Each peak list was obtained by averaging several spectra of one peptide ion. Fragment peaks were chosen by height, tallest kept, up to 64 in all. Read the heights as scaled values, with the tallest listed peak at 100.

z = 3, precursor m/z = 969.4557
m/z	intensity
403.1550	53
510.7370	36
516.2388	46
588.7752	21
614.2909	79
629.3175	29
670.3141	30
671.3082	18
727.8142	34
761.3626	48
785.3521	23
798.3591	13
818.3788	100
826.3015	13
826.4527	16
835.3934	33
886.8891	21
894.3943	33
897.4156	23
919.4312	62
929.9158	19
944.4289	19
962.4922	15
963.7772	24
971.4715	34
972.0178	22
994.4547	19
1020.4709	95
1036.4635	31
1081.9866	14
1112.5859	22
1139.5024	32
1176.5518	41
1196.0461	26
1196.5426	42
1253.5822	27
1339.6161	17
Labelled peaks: 403.16 -> b3; 510.74 -> y10^2; 516.24 -> b4; 588.78 -> y12^2; 614.29 -> y6; 629.32 -> b5; 727.81 -> b13^2; 761.36 -> y7; 818.38 -> y8; 835.39 -> y24^3; 894.39 -> b16^2; 897.42 -> y25^3; 919.43 -> y9; 963.78 -> parent-NH3^3; 994.45 -> b18^2; 1020.47 -> y10; 1081.99 -> y21^2; 1139.50 -> y22^2; 1176.55 -> y12; 1196.05 -> y23^2; 1196.54 -> y23^2 M+1; 1339.62 -> b12
Peptide matches:
1. SEWILDC[Carbamidomethyl]IAHGGDIYGVTTGFGGTSHR | secure, 99%
Chemical formula: C127H188N36O41S | Theoretical neutral mass: 2905.3453 Da | Bond coverage: 14 of 26 | Protein match: Phenylalanine/tyrosine ammonia-lyase (PAL1, Q8VXG7) | Organism: Zea mays

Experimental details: Source species: Zea mays. The fragmentation method was CID.